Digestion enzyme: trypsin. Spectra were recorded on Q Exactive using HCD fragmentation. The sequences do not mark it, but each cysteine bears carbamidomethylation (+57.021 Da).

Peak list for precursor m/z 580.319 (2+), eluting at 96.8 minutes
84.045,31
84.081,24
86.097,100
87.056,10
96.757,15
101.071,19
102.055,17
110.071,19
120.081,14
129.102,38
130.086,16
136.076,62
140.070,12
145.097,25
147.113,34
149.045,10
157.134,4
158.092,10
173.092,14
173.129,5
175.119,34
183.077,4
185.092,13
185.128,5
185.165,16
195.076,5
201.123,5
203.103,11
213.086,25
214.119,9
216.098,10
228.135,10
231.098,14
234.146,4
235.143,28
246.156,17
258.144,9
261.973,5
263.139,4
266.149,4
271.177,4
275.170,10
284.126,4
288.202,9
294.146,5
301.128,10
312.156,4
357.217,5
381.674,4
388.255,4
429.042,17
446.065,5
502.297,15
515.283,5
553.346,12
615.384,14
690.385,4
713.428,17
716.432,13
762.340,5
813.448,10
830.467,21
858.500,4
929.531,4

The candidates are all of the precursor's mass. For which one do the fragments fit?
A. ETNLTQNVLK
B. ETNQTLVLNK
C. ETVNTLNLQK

Option C.

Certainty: 99%
Explained peaks:
147.113,y1
275.170,y2
388.255,y3
502.297,y4
615.384,y5
716.432,y6
830.467,y7
929.531,y8
231.098,b2
129.102,y1-H2O
130.086,y1-NH3
258.144,y2-NH3
813.448,y7-NH3
213.086,b2-H2O
312.156,b3-H2O
102.055,a1
203.103,a2
84.045,Imm-E-H2O
84.081,Imm-K-NH3
86.097,Imm-L/I
87.056,Imm-N
101.071,Imm-Q